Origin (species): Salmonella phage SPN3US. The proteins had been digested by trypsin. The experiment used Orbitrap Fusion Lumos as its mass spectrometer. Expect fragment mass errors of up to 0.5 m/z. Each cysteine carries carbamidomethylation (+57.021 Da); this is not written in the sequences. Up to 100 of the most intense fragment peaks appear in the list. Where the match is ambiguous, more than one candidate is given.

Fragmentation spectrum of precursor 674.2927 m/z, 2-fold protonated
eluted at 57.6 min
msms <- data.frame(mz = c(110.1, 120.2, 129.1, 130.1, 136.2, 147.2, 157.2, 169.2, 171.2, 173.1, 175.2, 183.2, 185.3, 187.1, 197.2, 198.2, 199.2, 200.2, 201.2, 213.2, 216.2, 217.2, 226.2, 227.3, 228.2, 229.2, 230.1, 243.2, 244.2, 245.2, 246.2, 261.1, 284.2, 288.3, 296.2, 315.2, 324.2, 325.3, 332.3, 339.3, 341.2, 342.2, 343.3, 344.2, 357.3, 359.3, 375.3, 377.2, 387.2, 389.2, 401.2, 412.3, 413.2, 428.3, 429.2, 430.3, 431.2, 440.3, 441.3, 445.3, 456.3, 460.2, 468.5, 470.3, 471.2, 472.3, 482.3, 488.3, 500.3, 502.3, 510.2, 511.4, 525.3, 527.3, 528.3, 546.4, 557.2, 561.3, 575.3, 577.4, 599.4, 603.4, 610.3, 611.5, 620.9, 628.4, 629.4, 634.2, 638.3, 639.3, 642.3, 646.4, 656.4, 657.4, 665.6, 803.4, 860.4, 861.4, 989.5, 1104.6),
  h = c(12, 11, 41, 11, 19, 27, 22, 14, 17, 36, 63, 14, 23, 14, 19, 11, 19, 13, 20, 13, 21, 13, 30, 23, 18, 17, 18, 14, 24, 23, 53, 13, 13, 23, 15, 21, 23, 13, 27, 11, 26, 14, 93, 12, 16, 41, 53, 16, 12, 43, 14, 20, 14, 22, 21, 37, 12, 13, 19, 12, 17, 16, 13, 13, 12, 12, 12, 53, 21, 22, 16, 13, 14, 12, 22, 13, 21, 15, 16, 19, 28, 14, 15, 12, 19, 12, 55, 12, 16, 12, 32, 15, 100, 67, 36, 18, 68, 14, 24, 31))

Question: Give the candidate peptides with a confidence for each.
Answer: [+42.0106]-SNDEGEWEALR, fairly confident, 85%

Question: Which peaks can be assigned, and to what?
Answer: 157.2 y1-H2O, 175.2 y1, 216.2 a2, 226.2 b2-H2O, 244.2 b2, 288.3 y2, 359.3 y3 or b3, 460.2 a4, 470.3 b4-H2O or y4-H2O, 488.3 y4 or b4, 527.3 b5-H2O, 528.3 b5-NH3, 665.6 precursor-H2O++, 803.4 y6, 860.4 y7 or b7, 989.5 b8 or y8, 1104.6 y9

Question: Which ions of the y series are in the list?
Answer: y1, y2, y6 and y9.

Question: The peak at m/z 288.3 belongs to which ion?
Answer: Ion: y2. m/z: 288.3. Corresponds to the last 2 residues (LR), charge 1+.

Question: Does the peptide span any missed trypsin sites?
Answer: No missed cleavages.